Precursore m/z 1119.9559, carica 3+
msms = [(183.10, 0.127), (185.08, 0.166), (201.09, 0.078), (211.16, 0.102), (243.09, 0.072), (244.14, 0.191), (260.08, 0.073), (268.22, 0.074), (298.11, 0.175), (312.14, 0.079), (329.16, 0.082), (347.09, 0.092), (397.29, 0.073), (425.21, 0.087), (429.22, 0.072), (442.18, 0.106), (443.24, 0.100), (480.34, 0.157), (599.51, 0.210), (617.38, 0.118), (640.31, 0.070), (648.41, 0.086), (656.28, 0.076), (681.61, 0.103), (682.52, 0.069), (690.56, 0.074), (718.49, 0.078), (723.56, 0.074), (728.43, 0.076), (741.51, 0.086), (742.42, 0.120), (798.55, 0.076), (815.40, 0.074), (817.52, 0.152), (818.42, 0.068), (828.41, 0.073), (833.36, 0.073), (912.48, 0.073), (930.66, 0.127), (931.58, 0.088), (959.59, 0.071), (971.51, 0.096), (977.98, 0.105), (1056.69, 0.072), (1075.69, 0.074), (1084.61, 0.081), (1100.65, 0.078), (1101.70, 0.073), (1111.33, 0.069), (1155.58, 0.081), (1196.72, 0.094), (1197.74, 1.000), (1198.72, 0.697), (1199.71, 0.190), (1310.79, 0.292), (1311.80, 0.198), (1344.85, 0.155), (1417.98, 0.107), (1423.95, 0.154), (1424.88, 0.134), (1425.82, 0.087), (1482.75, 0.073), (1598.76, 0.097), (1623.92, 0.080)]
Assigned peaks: no ion series assigned
Assignment: not identified

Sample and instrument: The sample material stems from Homo sapiens. MS used: Orbitrap Fusion. MS2 resolution: low (0.5 m/z tolerance).